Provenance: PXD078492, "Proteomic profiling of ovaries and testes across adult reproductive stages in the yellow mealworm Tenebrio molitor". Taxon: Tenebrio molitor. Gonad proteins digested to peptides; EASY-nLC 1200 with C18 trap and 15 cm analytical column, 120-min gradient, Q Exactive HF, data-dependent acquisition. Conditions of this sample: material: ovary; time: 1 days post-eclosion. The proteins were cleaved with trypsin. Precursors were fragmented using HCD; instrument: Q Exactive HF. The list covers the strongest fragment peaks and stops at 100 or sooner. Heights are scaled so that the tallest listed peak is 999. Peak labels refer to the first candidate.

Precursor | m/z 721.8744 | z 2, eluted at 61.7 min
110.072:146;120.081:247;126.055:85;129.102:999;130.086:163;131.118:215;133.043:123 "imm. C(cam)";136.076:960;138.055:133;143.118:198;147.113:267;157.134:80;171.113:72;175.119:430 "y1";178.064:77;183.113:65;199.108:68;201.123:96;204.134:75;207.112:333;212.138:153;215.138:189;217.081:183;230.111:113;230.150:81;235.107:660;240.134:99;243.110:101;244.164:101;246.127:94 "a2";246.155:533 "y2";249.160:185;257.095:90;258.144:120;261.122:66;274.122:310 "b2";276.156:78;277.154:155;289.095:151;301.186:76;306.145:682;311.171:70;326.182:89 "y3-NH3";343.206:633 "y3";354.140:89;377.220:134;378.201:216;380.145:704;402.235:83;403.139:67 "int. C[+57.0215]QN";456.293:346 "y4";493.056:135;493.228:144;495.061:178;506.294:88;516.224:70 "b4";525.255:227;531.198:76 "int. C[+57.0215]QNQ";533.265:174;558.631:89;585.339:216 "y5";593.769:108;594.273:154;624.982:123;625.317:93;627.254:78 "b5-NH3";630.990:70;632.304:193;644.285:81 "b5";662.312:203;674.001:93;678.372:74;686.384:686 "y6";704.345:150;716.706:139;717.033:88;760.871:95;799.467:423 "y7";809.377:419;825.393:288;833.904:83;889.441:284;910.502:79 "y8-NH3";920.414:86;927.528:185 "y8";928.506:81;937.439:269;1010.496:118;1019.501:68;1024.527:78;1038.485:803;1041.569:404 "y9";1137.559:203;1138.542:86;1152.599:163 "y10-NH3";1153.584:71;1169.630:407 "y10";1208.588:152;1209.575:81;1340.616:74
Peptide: IC[+57.0215]QNQLTELPAR
Match probability: 99%
Next best: none
Mods: carbamidomethylation on C2
Molecular formula: C60H103N19O20S
Theoretical neutral mass: 1441.7347 Da
Precursor mass error: -0.3 ppm
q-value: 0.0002
Protein: Uncharacterized protein (GEV33_013025, A0A8J6L7N4)
Protein positions: 524-535
Measured neutral mass: 1441.734 Da